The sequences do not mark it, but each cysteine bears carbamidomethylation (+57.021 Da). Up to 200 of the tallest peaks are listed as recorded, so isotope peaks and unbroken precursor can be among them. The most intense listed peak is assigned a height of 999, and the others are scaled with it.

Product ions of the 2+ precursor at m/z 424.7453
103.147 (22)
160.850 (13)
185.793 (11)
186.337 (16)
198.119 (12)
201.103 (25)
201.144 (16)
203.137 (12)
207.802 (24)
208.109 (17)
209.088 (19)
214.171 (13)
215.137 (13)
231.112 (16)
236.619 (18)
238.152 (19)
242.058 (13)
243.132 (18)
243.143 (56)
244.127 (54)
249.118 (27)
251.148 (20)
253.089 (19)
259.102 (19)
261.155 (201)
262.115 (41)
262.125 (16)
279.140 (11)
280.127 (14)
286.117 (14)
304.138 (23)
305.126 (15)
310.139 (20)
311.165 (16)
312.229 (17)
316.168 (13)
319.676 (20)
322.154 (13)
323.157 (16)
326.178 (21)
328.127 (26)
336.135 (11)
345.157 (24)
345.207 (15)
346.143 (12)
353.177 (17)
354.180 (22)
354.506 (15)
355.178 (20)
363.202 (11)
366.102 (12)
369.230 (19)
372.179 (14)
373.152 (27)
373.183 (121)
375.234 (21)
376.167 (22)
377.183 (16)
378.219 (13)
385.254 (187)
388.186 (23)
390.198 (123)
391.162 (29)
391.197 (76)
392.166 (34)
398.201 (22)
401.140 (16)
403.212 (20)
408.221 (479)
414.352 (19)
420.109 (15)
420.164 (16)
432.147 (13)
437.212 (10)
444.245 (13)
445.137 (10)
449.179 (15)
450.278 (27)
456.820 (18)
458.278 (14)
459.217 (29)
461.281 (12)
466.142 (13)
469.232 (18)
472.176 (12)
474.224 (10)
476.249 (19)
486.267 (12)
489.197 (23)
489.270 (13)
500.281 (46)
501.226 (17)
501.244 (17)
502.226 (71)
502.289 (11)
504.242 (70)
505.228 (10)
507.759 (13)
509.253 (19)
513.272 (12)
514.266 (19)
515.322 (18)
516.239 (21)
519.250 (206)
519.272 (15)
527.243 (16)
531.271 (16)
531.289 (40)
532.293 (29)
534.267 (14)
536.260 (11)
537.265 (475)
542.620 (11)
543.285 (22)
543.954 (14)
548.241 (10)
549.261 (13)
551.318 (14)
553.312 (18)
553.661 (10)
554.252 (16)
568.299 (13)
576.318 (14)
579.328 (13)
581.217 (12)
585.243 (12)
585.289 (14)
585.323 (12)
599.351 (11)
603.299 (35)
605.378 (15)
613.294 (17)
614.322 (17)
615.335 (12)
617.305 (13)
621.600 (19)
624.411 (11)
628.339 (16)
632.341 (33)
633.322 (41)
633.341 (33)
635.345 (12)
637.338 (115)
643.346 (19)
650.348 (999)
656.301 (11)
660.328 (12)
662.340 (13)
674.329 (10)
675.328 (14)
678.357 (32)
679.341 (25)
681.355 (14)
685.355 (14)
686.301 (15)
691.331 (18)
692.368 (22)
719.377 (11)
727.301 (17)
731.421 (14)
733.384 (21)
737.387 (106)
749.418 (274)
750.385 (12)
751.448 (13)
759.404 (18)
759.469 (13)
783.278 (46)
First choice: VVIEFNK
Match probability: 0.99
Molecular formula: C40H65N9O11; Cleavages seen: 5 of 6; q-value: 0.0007; Protein: Myosin light chain 6B (MYL6B, P14649); Protein positions: 57-63; Organism: Homo sapiens; Measured neutral mass: 847.476 Da; Residues the ladder does not order: N6-K7
Identified fragments:
IE-CO internal 215.137
IE internal 243.132
y2-H2O+ 243.143
y2-NH3+ 244.127
y2+ 261.155
b3+ 312.229
EFN-H2O internal 373.152
IEF internal 390.198
EFN internal 391.162
y3-NH3+ 391.197
y3+ 408.221
VIEF internal 489.270
IEFN internal 504.242
y4-H2O+ 519.250
y4+ 537.265
y5-H2O+ 632.341
y5-NH3+ 633.322
y5+ 650.348
b6-NH3+ 685.355
y6+ 749.418

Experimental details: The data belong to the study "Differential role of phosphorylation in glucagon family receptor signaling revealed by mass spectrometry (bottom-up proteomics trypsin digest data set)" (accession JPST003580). The specimen is from Homo sapiens. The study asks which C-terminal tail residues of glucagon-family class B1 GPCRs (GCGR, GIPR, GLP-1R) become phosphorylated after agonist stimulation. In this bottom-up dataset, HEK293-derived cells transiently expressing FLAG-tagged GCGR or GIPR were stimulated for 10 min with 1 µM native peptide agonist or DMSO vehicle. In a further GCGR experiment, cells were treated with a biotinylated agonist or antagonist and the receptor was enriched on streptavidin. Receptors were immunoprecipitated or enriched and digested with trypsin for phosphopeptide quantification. Cleaved with trypsin.